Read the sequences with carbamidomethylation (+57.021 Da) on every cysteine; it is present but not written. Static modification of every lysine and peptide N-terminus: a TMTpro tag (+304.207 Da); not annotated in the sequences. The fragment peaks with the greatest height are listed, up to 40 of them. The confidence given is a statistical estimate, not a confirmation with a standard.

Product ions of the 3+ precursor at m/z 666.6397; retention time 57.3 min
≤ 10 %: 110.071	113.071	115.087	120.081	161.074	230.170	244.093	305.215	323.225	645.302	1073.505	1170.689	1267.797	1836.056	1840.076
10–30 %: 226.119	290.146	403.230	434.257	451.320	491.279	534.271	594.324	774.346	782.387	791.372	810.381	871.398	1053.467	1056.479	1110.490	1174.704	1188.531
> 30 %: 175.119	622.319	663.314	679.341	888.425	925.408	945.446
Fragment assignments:
175.119	y1 +R
290.146	y2 +D
403.230	y3 +I
534.271	y4 +M
663.314	y5 +E
791.372	y6 +Q
888.425	y7 +P
945.446	y8 +G
1073.505	y9 +Q
1188.531	y10 +D
434.257	b1 +E
491.279	b2 +G
622.319	b3 +M
679.341	b4 +G
810.381	b5 +M
925.408	b6 +D
1053.467	b7 +Q
1110.490	b8 +G
645.302	y5-H2O
774.346	y6-NH3
871.398	y7-NH3
1056.479	y9-NH3
594.324	a3
782.387	a5
226.119	internal-PQ
244.093	internal-DQ
305.215	cleaved tag
Putative peptide: EGMGMDQGPQEMIDR
Estimated confidence: 0.99
Calculated monoisotopic mass: 1996.8977 Da
Precursor mass error: -0.2 ppm
Matched intensity: 86%
Bond coverage: 14 of 14
Protein: MAP kinase-activating death domain protein (Madd, O08873)
Protein positions: 1292-1306
Species: Rattus norvegicus
Order not fixed by the main ion series: none

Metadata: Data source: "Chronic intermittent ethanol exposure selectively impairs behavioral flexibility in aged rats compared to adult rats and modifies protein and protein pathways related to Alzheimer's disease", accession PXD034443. The sample analysed here came from Rattus norvegicus. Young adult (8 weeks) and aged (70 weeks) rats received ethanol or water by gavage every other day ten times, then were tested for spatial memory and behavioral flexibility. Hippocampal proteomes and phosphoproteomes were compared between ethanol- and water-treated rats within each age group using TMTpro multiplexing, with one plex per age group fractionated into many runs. Recorded for this sample: material: hippocampus; time: aged (70 weeks old at start); tmt mix: ethanol gavage and water gavage rats; fraction: 9. Cleaved with trypsin. MS instrument: Q Exactive HF.